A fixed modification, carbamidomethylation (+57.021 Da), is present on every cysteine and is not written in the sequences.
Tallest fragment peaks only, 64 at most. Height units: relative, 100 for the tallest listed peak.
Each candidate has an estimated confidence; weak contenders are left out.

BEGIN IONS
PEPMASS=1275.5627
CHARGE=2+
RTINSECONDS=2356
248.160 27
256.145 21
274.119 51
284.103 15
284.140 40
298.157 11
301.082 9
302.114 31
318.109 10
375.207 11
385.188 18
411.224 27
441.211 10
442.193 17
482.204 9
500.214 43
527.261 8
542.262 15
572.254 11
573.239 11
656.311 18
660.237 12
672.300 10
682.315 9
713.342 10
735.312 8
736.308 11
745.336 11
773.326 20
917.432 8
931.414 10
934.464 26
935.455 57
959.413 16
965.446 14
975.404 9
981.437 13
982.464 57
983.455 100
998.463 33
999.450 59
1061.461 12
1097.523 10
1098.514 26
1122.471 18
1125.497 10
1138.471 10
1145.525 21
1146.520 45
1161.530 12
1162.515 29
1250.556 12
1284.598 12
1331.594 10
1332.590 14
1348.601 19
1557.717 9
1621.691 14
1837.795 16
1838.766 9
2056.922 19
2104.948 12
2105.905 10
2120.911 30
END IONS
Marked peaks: 248.160 is y2 | 411.224 is y3 | 672.300 is y5 | 999.450 is y8 | 1162.515 is y9 | 1348.601 is y10 | 1621.691 is y12 | 1837.795 is y14 | 2120.911 is y16 | 302.114 is b2 | 527.261 is b4 | 713.342 is b5 | 981.437 is y8-H2O | 1098.514 is y9-CH4SO | 573.239 is y9-NH3++ | 1284.598 is y10-CH4SO | 2056.922 is y16-CH4SO | 284.103 is b2-H2O | 931.414 is b14-NH3++ | 1061.461 is b16-H2O++ | 274.119 is a2 | 385.188 is internal PWT | 442.193 is internal PTQ(+0.98)N | 500.214 is internal PWTD | 773.326 is internal PWTDCL
Rank 1: DWKPWTDCLWYPTQ(+0.98)NM(+15.99)YTK, about even; else DWKPWTDCLWYP(+15.99)TQ(+0.98)NMYTK, about even; else DWKPWTDCLW(+15.99)YPTQ(+0.98)NMYTK, less likely
Measured neutral mass: 2549.111 Da

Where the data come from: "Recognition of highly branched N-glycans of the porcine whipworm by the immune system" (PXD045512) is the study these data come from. Species of origin: Trichuris suis. SDS-PAGE band excised, reduced, alkylated, in-gel trypsin digestion; nano-LC on Acclaim PepMap C18 (25 cm) with acetonitrile/formic acid gradient; Q Exactive HF Orbitrap, positive mode, top-10 HCD data-dependent acquisition. Digestion: trypsin.